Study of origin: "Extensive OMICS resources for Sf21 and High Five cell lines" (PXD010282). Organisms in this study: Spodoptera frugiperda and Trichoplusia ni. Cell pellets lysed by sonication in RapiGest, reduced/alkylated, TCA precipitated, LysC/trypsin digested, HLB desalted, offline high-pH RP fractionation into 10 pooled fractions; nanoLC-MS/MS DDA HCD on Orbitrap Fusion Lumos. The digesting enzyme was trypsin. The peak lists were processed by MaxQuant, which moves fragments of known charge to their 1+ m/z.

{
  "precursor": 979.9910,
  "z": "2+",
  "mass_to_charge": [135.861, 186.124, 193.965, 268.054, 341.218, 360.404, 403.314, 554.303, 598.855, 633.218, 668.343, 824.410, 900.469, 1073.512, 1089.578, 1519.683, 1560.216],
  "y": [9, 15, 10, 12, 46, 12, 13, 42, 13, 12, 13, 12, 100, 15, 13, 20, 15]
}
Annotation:
554.303: y(4)
668.343: y(5) +N
1073.512: y(8) +YEI
1519.683: y(12)
341.218: b(3) +LIN
Leading candidate: LINVSETEYEINPFYK (confidence 90%)
Modified residues: none | Chemical formula: C91H135N19O29 | Precursor mass error: +0.1 ppm | Share of listed intensity explained: 37% | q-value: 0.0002 | Protein's organism: Trichoplusia ni | Measured neutral mass: 1957.967 Da